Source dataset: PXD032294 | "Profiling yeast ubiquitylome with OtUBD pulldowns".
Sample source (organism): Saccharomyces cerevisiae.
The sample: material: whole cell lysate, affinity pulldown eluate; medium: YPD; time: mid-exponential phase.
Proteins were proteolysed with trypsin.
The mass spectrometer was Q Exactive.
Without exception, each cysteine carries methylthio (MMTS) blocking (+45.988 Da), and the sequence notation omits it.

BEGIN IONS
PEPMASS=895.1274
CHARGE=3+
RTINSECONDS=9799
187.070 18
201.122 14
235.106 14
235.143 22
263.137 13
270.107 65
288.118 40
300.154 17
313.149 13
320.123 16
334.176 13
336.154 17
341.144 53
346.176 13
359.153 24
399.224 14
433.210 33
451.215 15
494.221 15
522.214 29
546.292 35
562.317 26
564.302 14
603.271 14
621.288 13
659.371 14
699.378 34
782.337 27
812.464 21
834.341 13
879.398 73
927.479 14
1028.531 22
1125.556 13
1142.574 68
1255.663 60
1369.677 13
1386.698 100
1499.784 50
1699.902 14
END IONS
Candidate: ADTAYVLSYSLIMLNTDLHSSQIK
Confidence: confident
Close rivals: none
Theoretical neutral mass: 2682.3575 Da
Mass error: +1.1 ppm
Cleavages seen: 15 of 23
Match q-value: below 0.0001
Order not fixed by the main ion series: A1-D2, L7-Y9, S10-L11, S20-K24
Assigned peaks: [(1386.698, "y12"), (1142.574, "y10"), (270.107, "b3-H2O"), (1255.663, "y11"), (341.144, "b4-H2O"), (1499.784, "y13"), (288.118, "b3"), (699.378, "y6"), (522.214, "b5"), (562.317, "y5"), (359.153, "b4"), (1028.531, "y9"), (235.143, "internal YV-CO"), (812.464, "y7"), (187.070, "b2"), (336.154, "internal TAY"), (451.215, "internal LSYS"), (494.221, "a5"), (603.271, "b6-H2O"), (927.479, "y8"), (201.122, "internal LS"), (235.106, "internal AY"), (1699.902, "y15"), (263.137, "internal YV"), (1369.677, "y12-NH3"), (1125.556, "y10-NH3"), (334.176, "internal AYV"), (621.288, "b6")]